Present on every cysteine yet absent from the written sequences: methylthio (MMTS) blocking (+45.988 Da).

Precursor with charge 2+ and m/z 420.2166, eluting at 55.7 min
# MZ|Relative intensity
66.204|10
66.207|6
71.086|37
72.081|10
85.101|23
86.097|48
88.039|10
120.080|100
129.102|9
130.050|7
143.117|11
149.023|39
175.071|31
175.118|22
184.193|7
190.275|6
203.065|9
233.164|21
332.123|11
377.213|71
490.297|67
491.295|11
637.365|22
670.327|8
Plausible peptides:
1) DSFITTR	good, 95%
Chemical formula: C36H58N10O13
Calculated mass: 838.4185 Da
Mass error: +0.2 ppm
Backbone bonds with an ion: 4 of 6
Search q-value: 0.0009
Organism: Saccharomyces cerevisiae
Neutral mass: 838.419 Da
Order taken from the database: D1-S2
Peaks accounted for:
m/z 120.080: F immonium
m/z 377.213: y3+
m/z 490.297: y4+
m/z 86.097: L/I immonium
m/z 175.071: a2+
m/z 175.118: y1+
m/z 637.365: y5+
m/z 332.123: b3-H2O+
m/z 88.039: a1+
m/z 203.065: b2+

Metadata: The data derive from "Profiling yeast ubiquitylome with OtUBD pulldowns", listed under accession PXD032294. The biological material was derived from Saccharomyces cerevisiae. Conditions of this sample: material: whole cell lysate, affinity pulldown eluate; medium: YPD; time: mid-exponential phase. Digestion was done with trypsin. Run on Q Exactive.